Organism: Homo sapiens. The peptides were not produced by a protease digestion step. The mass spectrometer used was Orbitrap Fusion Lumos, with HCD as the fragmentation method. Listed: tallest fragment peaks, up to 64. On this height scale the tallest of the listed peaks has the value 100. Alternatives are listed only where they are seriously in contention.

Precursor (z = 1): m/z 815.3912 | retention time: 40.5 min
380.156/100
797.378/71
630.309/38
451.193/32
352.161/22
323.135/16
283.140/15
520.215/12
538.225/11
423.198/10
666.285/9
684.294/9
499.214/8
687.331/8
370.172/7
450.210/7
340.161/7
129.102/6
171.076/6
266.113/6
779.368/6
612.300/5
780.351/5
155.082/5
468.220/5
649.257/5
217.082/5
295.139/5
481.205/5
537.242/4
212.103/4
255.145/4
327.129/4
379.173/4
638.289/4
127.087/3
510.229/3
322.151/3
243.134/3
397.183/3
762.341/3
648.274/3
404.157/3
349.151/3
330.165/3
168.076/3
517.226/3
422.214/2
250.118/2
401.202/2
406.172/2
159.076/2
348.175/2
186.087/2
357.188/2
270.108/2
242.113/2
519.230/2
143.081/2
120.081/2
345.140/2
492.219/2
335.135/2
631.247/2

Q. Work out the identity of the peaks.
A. 348.18 y3, 630.31 y7, 687.33 y8, 186.09 b2, 283.14 b3, 340.16 b4, 397.18 b5, 468.22 b6, 684.29 b8, 243.13 y2-H2O, 330.17 y3-H2O, 401.20 y4-H2O, 612.30 y7-H2O, 322.15 b4-H2O, 323.14 b4-NH3, 379.17 b5-H2O, 380.16 b5-NH3, 450.21 b6-H2O, 451.19 b6-NH3, 537.24 b7-H2O, 538.23 b7-NH3, 666.29 b8-H2O, 255.15 a3, 797.38 p-H2O, 127.09 int(GP-CO), 155.08 int(GP), 159.08 int(AS), 212.10 int(GPG), 217.08 int(SE), 345.14 int(GASE), 370.17 int(PGGAS), 499.21 int(PGGASE)

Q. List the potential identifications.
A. QGPGGASEL (confident)

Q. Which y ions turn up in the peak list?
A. y3, y7 and y8.